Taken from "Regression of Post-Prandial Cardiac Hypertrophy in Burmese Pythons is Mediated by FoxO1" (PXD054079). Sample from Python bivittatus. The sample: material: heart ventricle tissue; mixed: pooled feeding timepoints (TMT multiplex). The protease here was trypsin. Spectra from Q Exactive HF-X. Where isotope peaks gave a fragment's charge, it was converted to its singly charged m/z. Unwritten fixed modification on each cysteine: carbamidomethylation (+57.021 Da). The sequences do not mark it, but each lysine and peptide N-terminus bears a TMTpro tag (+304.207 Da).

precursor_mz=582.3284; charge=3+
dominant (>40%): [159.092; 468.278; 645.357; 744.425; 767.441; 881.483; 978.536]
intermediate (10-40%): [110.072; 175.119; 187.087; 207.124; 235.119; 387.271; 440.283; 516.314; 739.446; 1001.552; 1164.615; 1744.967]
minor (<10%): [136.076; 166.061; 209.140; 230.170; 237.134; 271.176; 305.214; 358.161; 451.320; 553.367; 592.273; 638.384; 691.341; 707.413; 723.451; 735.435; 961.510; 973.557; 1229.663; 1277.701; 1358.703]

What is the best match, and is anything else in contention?
YLWPHVEEVLR, probability 0.99

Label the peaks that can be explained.
110.07  imm. H
136.08  imm. Y
159.09  imm. W
175.12  y1
207.12  int. PH-CO
209.14  int. HV-CO
235.12  int. PH
237.13  int. HV
271.18  y2-NH3
305.21  intact tag
358.16  int. VEE
387.27  y3
440.28  a1
468.28  b1
516.31  y4
553.37  a2
592.27  int. PHVEE
645.36  y5
691.34  int. PHVEEV
739.45  a3
744.43  y6
767.44  b3
881.48  y7
961.51  y8-NH3
973.56  a5
978.54  y8
1001.55  b5
1164.62  y9
1229.66  b7
1277.70  y10
1358.70  b8
1744.97  parent

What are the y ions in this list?
y1, y3, y4, y5, y6, y7, y8, y9 and y10.

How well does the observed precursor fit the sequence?
Taking 582.3284 as the calculated m/z, the error equals +0.1 ppm.

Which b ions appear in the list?
b1, b3, b5, b7 and b8.